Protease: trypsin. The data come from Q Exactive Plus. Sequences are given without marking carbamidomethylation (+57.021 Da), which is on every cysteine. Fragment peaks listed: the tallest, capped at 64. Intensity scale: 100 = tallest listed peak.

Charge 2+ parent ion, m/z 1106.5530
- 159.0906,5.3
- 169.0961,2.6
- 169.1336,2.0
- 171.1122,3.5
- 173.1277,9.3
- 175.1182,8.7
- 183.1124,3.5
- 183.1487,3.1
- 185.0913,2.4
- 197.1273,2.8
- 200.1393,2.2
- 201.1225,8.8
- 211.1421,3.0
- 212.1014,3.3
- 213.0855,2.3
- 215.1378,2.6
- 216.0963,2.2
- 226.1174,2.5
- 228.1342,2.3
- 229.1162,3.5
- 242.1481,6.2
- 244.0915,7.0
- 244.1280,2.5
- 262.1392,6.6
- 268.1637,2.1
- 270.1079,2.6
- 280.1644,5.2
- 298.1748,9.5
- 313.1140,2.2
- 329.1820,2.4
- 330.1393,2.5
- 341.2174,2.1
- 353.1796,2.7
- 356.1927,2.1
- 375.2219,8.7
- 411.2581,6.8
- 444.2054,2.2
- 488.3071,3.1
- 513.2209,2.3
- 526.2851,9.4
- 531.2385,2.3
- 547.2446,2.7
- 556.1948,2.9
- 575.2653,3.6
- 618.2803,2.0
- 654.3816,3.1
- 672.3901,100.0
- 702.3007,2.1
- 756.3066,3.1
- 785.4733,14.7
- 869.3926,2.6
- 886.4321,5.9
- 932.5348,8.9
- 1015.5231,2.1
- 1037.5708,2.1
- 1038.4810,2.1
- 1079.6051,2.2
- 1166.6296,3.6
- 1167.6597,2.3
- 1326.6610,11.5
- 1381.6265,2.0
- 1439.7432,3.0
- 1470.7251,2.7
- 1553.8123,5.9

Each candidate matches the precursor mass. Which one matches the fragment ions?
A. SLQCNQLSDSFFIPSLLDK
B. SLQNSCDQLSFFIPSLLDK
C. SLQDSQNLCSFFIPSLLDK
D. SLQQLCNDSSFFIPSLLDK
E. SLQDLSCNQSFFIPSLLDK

C
Per candidate, the matched b and y ions number 10 for A, 10 for B, 16 for C, 10 for D and 11 for E.

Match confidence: 0.99
What each peak is: 672.3901 -> y6; 785.4733 -> y7; 1326.6610 -> y11; 298.1748 -> internal-IPS; 526.2851 -> internal-PSLLD; 173.1277 -> a2; 932.5348 -> y8; 201.1225 -> b2; 375.2219 -> y3; 244.0915 -> internal-QD; 411.2581 -> internal-IPSL; 262.1392 -> y2; 242.1481 -> internal-LQ; 1553.8123 -> y13; 886.4321 -> b8; 280.1644 -> internal-IPS-H2O; 1166.6296 -> y10; 229.1162 -> internal-LD; 183.1124 -> b2-H2O; 756.3066 -> b7-NH3; 654.3816 -> y6-H2O; 183.1487 -> internal-IP-CO; 488.3071 -> y4; 211.1421 -> internal-IP; 1439.7432 -> y12; 869.3926 -> b8-NH3; 330.1393 -> internal-SQN; 244.1280 -> y2-H2O; 329.1820 -> b3; 185.0913 -> internal-PS; 531.2385 -> b5; 513.2209 -> b5-H2O; 228.1342 -> internal-NL; 1079.6051 -> y9; 444.2054 -> b4; 200.1393 -> internal-NL-CO; 216.0963 -> internal-SQ; 356.1927 -> internal-QNL